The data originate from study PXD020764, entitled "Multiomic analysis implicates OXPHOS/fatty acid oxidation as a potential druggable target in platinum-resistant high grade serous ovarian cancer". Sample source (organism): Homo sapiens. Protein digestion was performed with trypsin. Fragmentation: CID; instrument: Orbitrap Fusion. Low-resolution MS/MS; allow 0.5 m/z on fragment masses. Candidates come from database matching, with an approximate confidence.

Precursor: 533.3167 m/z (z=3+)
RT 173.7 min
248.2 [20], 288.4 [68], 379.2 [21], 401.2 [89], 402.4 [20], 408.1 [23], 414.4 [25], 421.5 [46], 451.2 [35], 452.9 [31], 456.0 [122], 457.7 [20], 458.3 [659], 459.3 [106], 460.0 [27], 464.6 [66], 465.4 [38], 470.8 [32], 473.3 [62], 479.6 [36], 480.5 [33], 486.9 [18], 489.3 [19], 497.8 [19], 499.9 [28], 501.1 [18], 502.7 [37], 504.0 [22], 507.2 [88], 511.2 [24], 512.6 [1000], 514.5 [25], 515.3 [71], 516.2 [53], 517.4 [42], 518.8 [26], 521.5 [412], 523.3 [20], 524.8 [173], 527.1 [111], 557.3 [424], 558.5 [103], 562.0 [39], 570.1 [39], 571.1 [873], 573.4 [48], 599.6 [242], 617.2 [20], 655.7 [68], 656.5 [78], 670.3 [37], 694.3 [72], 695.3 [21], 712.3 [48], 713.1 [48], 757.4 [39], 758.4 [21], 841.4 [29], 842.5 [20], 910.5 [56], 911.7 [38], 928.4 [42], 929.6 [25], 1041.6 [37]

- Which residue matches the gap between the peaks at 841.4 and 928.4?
  The gap equals 87.0 and corresponds to serine (S), which has a residue mass of 87.0.

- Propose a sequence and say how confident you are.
  (+229.16)-MLGYFSLVGLLR (prob. 0.99)

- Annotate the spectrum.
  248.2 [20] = ?, 288.4 [68] = ?, 379.2 [21] = y7++, 401.2 [89] = y3+, 402.4 [20] = y3+ M+1, 408.1 [23] = ?, 414.4 [25] = ?, 421.5 [46] = ?, 451.2 [35] = ?, 452.9 [31] = y8++, 456.0 [122] = b6-H2O++, 457.7 [20] = ?, 458.3 [659] = y4+, 459.3 [106] = y4+ M+1, 460.0 [27] = ?, 464.6 [66] = ?, 465.4 [38] = ?, 470.8 [32] = ?, 473.3 [62] = ?, 479.6 [36] = ?, 480.5 [33] = ?, 486.9 [18] = ?, 489.3 [19] = ?, 497.8 [19] = ?, 499.9 [28] = ?, 501.1 [18] = ?, 502.7 [37] = ?, 504.0 [22] = ?, 507.2 [88] = ?, 511.2 [24] = ?, 512.6 [1000] = b7-H2O++, 514.5 [25] = ?, 515.3 [71] = ?, 516.2 [53] = ?, 517.4 [42] = ?, 518.8 [26] = ?, 521.5 [412] = b7++, 523.3 [20] = ?, 524.8 [173] = ?, 527.1 [111] = ?, 557.3 [424] = y5+, 558.5 [103] = y5+ M+1, 562.0 [39] = ?, 570.1 [39] = ?, 571.1 [873] = b8++, 573.4 [48] = ?, 599.6 [242] = b9++, 617.2 [20] = ?, 655.7 [68] = ?, 656.5 [78] = ?, 670.3 [37] = ?, 694.3 [72] = b4+, 695.3 [21] = b4+ M+1, 712.3 [48] = ?, 713.1 [48] = ?, 757.4 [39] = ?, 758.4 [21] = ?, 841.4 [29] = b5+, 842.5 [20] = b5+ M+1, 910.5 [56] = b6-H2O+, 911.7 [38] = ?, 928.4 [42] = b6+, 929.6 [25] = b6+ M+1, 1041.6 [37] = b7+

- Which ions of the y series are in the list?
  y3, y4, y5, y7 and y8.

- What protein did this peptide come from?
  Eukaryotic translation initiation factor 3 subunit L (EIF3L, Q9Y262), residues 268 to 279.